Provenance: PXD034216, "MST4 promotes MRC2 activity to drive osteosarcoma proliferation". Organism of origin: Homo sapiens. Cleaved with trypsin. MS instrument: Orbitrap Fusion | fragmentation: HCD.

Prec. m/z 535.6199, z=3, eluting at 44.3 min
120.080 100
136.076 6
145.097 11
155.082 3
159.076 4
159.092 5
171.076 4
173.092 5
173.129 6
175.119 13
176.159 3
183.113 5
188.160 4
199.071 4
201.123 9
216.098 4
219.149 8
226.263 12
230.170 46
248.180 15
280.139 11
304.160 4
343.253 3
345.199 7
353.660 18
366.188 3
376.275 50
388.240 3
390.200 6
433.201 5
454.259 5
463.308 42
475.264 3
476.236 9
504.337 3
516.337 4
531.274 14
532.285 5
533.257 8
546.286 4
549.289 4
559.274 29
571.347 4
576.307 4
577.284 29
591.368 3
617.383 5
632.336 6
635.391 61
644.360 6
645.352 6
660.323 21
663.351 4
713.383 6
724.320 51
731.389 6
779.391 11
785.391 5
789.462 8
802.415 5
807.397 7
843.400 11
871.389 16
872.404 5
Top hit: [+229.1629]-DMTM[+15.9949]FVTASK[+229.1629]
Reliability: very high
Could also be: none
Theoretical neutral mass: 1603.8355 Da
Precursor error: +1.4 ppm
Share of listed intensity explained: 65%
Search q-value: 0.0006
From protein: Eukaryotic translation initiation factor 3 subunit I (EIF3I, Q13347)
Protein positions: 199-208
Stretches of unproven order: T7-A8
Peak identities:
120.080 100 F immonium
136.076 6 unassigned
145.097 11 int. TA-28
155.082 3 int. TA-18
159.076 4 int. AS
159.092 5 unassigned
171.076 4 unassigned
173.092 5 int. TA
173.129 6 int. VT-28
175.119 13 unassigned
176.159 3 unassigned
183.113 5 int. VT-18
188.160 4 unassigned
199.071 4 unassigned
201.123 9 int. VT
216.098 4 unassigned
219.149 8 unassigned
226.263 12 unassigned
230.170 46 intact tag
248.180 15 unassigned
280.139 11 unassigned
304.160 4 unassigned
343.253 3 unassigned
345.199 7 b1
353.660 18 unassigned
366.188 3 unassigned
376.275 50 y1
388.240 3 unassigned
390.200 6 unassigned
433.201 5 unassigned
454.259 5 unassigned
463.308 42 y2
475.264 3 unassigned
476.236 9 b2
504.337 3 unassigned
516.337 4 y3-18
531.274 14 unassigned
532.285 5 unassigned
533.257 8 unassigned
546.286 4 unassigned
549.289 4 a3
559.274 29 b3-18
571.347 4 unassigned
576.307 4 unassigned
577.284 29 b3
591.368 3 unassigned
617.383 5 y4-18
632.336 6 unassigned
635.391 61 y4
644.360 6 unassigned
645.352 6 unassigned
660.323 21 b4-64
663.351 4 unassigned
713.383 6 unassigned
724.320 51 b4
731.389 6 unassigned
779.391 11 unassigned
785.391 5 unassigned
789.462 8 unassigned
802.415 5 unassigned
807.397 7 unassigned
843.400 11 unassigned
871.389 16 b5
872.404 5 unassigned